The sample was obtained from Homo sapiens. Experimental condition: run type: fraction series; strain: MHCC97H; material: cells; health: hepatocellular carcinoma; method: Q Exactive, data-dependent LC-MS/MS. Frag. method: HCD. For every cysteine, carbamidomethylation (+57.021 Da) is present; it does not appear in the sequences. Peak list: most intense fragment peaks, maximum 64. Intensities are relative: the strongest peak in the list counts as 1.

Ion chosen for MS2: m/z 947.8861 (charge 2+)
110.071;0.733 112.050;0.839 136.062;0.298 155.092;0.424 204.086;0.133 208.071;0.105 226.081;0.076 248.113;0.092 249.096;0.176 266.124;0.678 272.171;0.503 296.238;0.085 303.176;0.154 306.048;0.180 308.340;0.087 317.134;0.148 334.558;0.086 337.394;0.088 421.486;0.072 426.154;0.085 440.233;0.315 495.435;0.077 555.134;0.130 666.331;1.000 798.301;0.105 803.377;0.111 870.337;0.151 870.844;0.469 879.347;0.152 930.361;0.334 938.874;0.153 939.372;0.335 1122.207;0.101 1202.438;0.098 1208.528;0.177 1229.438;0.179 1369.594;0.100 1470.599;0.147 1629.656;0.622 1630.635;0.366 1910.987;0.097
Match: HQCTCGSSSSHPEHAGR (secure, 99%)
Modified residues: only the fixed ones
Theoretical neutral mass: 1893.7595 Da
Precursor error: -1.0 ppm
Share of listed intensity explained: 54%
Cleavages seen: 8 of 16
Protein's organism: Homo sapiens
Order not shown by the fragments: T4-C5, G6-S10, P12-E13, A15-R17
Annotation:
303.18: y3
440.23: y4
666.33: y6
803.38: y7
1208.53: y12
1629.66: y15
879.35: y16^2
266.12: b2
426.15: b3
1229.44: b11
870.34: y16-H2O^2
870.84: y16-NH3^2
248.11: b2-H2O
249.10: b2-NH3
938.87: precursor-H2O^2
939.37: precursor-NH3^2
110.07: H immonium